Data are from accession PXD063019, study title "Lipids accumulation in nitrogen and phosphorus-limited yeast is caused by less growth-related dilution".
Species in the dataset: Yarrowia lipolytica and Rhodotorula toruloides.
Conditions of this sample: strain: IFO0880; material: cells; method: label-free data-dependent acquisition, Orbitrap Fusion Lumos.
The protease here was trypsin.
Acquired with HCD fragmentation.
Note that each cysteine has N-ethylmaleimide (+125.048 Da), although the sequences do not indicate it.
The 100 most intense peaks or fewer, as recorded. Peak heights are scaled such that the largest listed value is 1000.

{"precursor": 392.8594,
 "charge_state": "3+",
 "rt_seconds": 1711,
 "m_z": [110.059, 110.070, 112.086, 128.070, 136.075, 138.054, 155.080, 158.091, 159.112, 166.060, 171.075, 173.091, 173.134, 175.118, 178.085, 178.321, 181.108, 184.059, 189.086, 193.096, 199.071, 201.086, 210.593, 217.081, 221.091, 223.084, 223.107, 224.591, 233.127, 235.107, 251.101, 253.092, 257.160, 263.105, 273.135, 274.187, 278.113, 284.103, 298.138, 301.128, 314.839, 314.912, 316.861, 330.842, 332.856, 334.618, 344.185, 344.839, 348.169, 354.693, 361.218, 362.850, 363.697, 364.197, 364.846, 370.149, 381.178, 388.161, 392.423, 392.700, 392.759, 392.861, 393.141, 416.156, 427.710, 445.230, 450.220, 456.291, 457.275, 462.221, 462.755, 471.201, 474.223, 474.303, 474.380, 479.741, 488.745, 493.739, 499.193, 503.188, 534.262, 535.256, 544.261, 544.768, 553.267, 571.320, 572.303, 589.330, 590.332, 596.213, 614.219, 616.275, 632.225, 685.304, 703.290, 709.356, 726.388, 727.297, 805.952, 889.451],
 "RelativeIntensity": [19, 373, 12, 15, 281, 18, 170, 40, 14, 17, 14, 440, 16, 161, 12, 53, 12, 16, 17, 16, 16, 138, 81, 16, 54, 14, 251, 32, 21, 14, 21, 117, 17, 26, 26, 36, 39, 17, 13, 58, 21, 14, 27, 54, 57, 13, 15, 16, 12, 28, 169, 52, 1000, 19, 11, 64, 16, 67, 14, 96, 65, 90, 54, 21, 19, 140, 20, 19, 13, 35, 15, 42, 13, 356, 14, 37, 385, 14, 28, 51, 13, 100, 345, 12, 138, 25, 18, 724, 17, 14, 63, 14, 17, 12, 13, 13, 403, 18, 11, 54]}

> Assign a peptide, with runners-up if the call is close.
AESYHDLSVR
Probability correct: 0.99
Runners-up: none

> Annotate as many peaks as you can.
110.070 (H immonium), 112.086 (R-NH3 immonium), 136.075 (Y immonium), 158.091 (y1-NH3), 173.091 (a2), 175.118 (y1), 189.086 (ES-CO internal), 199.071 (ES-H2O internal), 201.086 (b2), 217.081 (ES internal), 223.107 (SY-CO internal), 251.101 (SY internal), 253.092 (HD internal), 257.160 (y2-NH3), 273.135 (YH-CO internal), 274.187 (y2), 301.128 (YH internal), 354.693 (y6-H2O 2+), 361.218 (y3), 363.697 (y6 2+), 364.197 (y6 2+ isotope), 370.149 (SYH-H2O internal), 388.161 (SYH internal), 392.861 (precursor 3+), 416.156 (YHD internal), 445.230 (y7 2+), 456.291 (y4-H2O), 457.275 (y4-NH3), 474.303 (y4), 479.741 (y8-H2O 2+), 488.745 (y8 2+), 503.188 (SYHD internal), 544.261 (y9-H2O 2+), 544.768 (y9-H2O 2+ isotope), 553.267 (y9 2+), 571.320 (y5-H2O), 572.303 (y5-NH3), 589.330 (y5), 590.332 (y5 isotope), 709.356 (y6-NH3), 726.388 (y6), 889.451 (y7)

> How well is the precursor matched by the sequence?
The error is -0.6 ppm, given a calculated m/z of 392.8596.

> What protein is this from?
FGENESH: predicted gene_8.50 protein (FGENESH: predicted gene_8.50, A0A0K3CF58, Rhodotorula toruloides), residues 1506 to 1515 (shared; other genes: 3).